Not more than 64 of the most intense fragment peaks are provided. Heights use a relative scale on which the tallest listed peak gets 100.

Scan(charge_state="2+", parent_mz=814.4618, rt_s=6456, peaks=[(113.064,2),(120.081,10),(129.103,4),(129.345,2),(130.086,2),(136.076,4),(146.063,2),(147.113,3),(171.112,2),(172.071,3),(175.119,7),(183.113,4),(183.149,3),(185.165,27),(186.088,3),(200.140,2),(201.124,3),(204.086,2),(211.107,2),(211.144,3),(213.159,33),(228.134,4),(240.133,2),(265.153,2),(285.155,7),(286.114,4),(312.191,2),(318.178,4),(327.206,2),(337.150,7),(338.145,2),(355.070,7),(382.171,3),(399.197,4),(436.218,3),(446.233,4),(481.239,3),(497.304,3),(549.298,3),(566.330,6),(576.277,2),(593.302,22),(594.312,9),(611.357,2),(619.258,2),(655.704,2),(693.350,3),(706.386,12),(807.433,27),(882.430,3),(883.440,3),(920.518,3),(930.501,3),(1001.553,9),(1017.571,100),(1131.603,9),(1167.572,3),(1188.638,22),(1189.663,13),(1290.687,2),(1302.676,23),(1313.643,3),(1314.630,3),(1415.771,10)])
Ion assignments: 120.081 (F immonium); 172.071 (int(NG)); 175.119 (y(1)); 183.149 (int(PI-CO)); 185.165 (a(2)); 200.140 (int(IN-CO)); 211.144 (int(PI)); 213.159 (b(2)); 228.134 (int(IN)); 285.155 (int(ING)); 286.114 (int(NGN)); 312.191 (int(PIT)); 318.178 (y(2)); 399.197 (int(INGN)); 446.233 (y(3)); 497.304 (b(5)); 576.277 (y(4)-NH3); 593.302 (y(4)); 611.357 (b(6)); 706.386 (y(5)); 807.433 (y(6)); 920.518 (y(7)); 1017.571 (y(8)); 1131.603 (y(9)); 1188.638 (y(10)); 1302.676 (y(11)); 1415.771 (y(12))
Top candidate: LVINGNPITIFQE(me)R
Est. probability: 0.90
Modifications: methylation on E13
Molecular formula: C74H122N20O21
Precursor mass error: -0.2 ppm
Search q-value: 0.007
Neutral mass: 1626.909 Da
Residues whose order the peaks leave open: L1-V2

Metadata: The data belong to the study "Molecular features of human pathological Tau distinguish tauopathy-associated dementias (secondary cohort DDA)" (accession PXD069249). Derived from Homo sapiens. Pathological Tau was isolated from post-mortem brain tissue of people with different tauopathies to find disease-specific molecular features. This subset compares progressive supranuclear palsy, corticobasal degeneration and Pick's disease in one brain region (Brodmann area 39). Sample details: material: brain tissue, Brodmann area 39; extract: sarkosyl-insoluble fraction; clinical group: progressive supranuclear palsy. Proteins were proteolysed with trypsin. How were the spectra acquired? On Q Exactive HF, using HCD.